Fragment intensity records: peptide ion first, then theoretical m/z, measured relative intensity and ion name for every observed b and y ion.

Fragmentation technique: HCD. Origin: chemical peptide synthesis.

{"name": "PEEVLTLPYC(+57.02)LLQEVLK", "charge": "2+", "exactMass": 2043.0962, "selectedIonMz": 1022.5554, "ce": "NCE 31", "m_z": [147.1128, 227.1026, 260.1969, 356.1452, 359.2653, 455.2137, 488.3079, 568.2977, 616.3665, 631.8443, 669.3454, 729.4505, 782.4294, 842.5346, 1002.5652, 1165.6285, 1262.6813, 1375.7654, 1476.8131, 1589.8971], "height": [4, 41, 6, 100, 3, 71, 6, 26, 10, 2, 15, 9, 8, 5, 5, 4, 89, 17, 17, 8], "ion": ["y1", "b2", "y2", "b3", "y3", "b4", "y4", "b5", "y5", "y10²⁺", "b6", "y6", "b7", "y7", "y8", "y9", "y10", "y11", "y12", "y13"]}

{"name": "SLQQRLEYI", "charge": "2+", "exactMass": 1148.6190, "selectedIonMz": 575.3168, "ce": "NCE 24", "m_z": [132.1019, 201.1234, 295.1652, 329.1819, 363.7165, 424.2078, 428.2378, 457.2405, 475.2587, 509.7694, 531.8007, 537.2919, 613.3416, 693.3930, 726.4257, 821.4516, 855.4683, 949.5101, 1018.5316], "height": [18, 20, 65, 5, 2, 4, 16, 2, 27, 50, 2, 2, 10, 8, 15, 27, 100, 42, 35], "ion": ["y1", "b2", "y2", "b3", "b6²⁺", "y3", "b7²⁺", "b4", "y7²⁺", "b8²⁺", "y8²⁺", "y4", "b5", "y5", "b6", "y6", "b7", "y7", "b8"]}

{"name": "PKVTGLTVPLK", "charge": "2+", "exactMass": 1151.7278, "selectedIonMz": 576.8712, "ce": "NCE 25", "m_z": [147.1128, 226.1550, 260.1969, 325.2234, 357.2496, 426.2711, 447.2764, 456.3181, 483.2926, 528.3448, 557.3657, 596.3766, 670.4498, 697.4243, 727.4713, 796.4927, 828.5189, 893.5455, 927.5873, 1006.6295, 1055.6823], "height": [11, 72, 2, 37, 42, 9, 1, 5, 3, 34, 8, 8, 5, 4, 22, 26, 62, 1, 100, 9, 4], "ion": ["y1", "b2", "y2", "b3", "y3", "b4", "b9²⁺", "y4", "b5", "y10²⁺", "y5", "b6", "y6", "b7", "y7", "b8", "y8", "b9", "y9", "b10", "y10"]}

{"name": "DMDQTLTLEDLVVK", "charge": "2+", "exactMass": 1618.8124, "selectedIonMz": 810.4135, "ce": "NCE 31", "m_z": [147.1128, 246.1812, 247.0747, 345.2496, 362.1017, 458.3337, 490.1602, 573.3607, 591.2079, 702.4033, 704.2920, 815.4873, 916.5350, 1029.6190, 1130.6667, 1258.7253, 1373.7522], "height": [18, 24, 33, 17, 26, 18, 8, 16, 21, 31, 6, 42, 100, 55, 52, 5, 7], "ion": ["y1", "y2", "b2", "y3", "b3", "y4", "b4", "y5", "b5", "y6", "b6", "y7", "y8", "y9", "y10", "y11", "y12"]}

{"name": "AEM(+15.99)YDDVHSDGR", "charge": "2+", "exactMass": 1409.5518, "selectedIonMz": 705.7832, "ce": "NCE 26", "m_z": [201.0870, 232.1404, 348.1224, 434.1994, 571.2583, 605.7433, 670.3267, 785.3536, 900.3806, 977.3669, 1063.4440, 1179.4259], "height": [23, 56, 45, 46, 79, 100, 21, 39, 36, 16, 55, 24], "ion": ["b2", "y2", "b3", "y4", "y5", "y10²⁺", "y6", "y7", "y8", "b8", "y9", "b10"]}

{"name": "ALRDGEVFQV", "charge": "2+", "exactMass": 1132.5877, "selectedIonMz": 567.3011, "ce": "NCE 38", "m_z": [118.0863, 185.1284, 246.1448, 321.6639, 341.2296, 456.2565, 513.2780, 642.3206, 741.3890, 888.4574, 949.4738, 1016.5160], "height": [6, 1, 6, 1, 4, 4, 3, 100, 64, 24, 1, 4], "ion": ["y1", "b2", "y2", "b6²⁺", "b3", "b4", "b5", "b6", "b7", "b8", "y8", "b9"]}

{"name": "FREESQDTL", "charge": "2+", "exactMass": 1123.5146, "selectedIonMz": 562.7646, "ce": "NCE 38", "m_z": [132.1019, 233.1496, 281.6346, 304.1768, 325.1506, 348.1765, 389.1799, 433.2194, 446.6934, 497.2173, 562.2620, 563.2672, 649.2940, 777.3526, 892.3795, 993.4272], "height": [33, 27, 2, 14, 5, 1, 1, 12, 2, 1, 49, 10, 35, 30, 100, 6], "ion": ["y1", "y2", "b4²⁺", "b2", "b5²⁺", "y3", "b6²⁺", "b3", "b7²⁺", "b8²⁺", "b4", "y5", "b5", "b6", "b7", "b8"]}

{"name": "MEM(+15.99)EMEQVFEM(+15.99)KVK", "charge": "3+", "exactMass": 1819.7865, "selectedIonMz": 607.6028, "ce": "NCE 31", "m_z": [147.1128, 246.1812, 261.0904, 261.1594, 325.6807, 374.2762, 399.2149, 408.1258, 448.7491, 512.7784, 521.3116, 537.1683, 577.2997, 642.8199, 650.3542, 668.2089, 707.3412, 780.8589, 797.2514, 797.4226, 845.3802, 896.4910, 925.3100, 1153.5922, 1284.6327], "height": [47, 12, 60, 9, 4, 10, 26, 16, 4, 5, 21, 20, 5, 13, 35, 19, 15, 52, 16, 100, 32, 42, 16, 13, 4], "ion": ["y1", "y2", "b2", "y4²⁺", "y5²⁺", "y3", "y6²⁺", "b3", "y7²⁺", "y8²⁺", "y4", "b4", "y9²⁺", "y10²⁺", "y5", "b5", "y11²⁺", "y12²⁺", "b6", "y6", "y13²⁺", "y7", "b7", "y9", "y10"]}

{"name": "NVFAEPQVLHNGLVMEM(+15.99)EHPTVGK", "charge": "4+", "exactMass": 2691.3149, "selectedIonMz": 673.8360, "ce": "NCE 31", "m_z": [147.1128, 204.1343, 214.1186, 251.1552, 303.2027, 319.6847, 361.1870, 404.2504, 432.2242, 457.7237, 501.3031, 522.2449, 561.2667, 565.6045, 587.7652, 637.2994, 638.3621, 679.0082, 711.3591, 722.3522, 754.3733, 767.4046, 778.0523, 779.3736, 827.0751, 847.9031, 904.4451, 914.4400, 953.9793, 1018.0086, 1043.4827, 1066.5350, 1131.0563, 1174.5231, 1273.5916, 1273.6119, 1443.6970, 1557.7400], "height": [12, 20, 79, 4, 6, 2, 27, 2, 6, 3, 46, 5, 4, 4, 14, 8, 11, 4, 100, 5, 10, 8, 11, 7, 21, 17, 16, 7, 13, 5, 10, 42, 4, 17, 6, 6, 3, 2], "ion": ["y1", "y2", "b2", "y5²⁺", "y3", "y6²⁺", "b3", "y4", "b4", "y8²⁺", "y5", "y9²⁺", "b5", "y15³⁺", "y10²⁺", "y11²⁺", "y6", "y18³⁺", "y19³⁺", "y13²⁺", "y20³⁺", "y7", "y21³⁺", "y14²⁺", "y22³⁺", "y15²⁺", "y16²⁺", "y8", "y17²⁺", "y18²⁺", "y9", "y19²⁺", "y20²⁺", "y10", "y11", "b23²⁺", "y13", "y14"]}

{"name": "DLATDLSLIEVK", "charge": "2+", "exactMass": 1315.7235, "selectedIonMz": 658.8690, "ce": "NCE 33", "m_z": [147.1128, 229.1183, 246.1812, 300.1554, 375.2238, 401.2031, 488.3079, 516.2300, 601.3920, 629.3141, 688.4240, 716.3461, 801.5081, 916.5350, 942.5142, 1017.5826, 1088.6198], "height": [11, 100, 17, 24, 17, 7, 16, 3, 11, 2, 33, 1, 23, 35, 1, 51, 46], "ion": ["y1", "b2", "y2", "b3", "y3", "b4", "y4", "b5", "y5", "b6", "y6", "b7", "y7", "y8", "b9", "y9", "y10"]}

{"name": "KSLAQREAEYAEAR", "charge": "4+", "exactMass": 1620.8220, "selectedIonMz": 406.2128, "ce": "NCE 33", "m_z": [175.1190, 216.1343, 223.6215, 246.1561, 305.1532, 329.2183, 342.7112, 375.1987, 400.2554, 407.2325, 442.7511, 446.2358, 507.2724, 588.8040, 609.2991, 813.4577], "height": [85, 5, 3, 100, 1, 4, 2, 96, 2, 16, 15, 54, 26, 1, 9, 1], "ion": ["y1", "b2", "y4²⁺", "y2", "y5²⁺", "b3", "b6²⁺", "y3", "b4", "b7²⁺", "b8²⁺", "y4", "b9²⁺", "b10²⁺", "y5", "b7"]}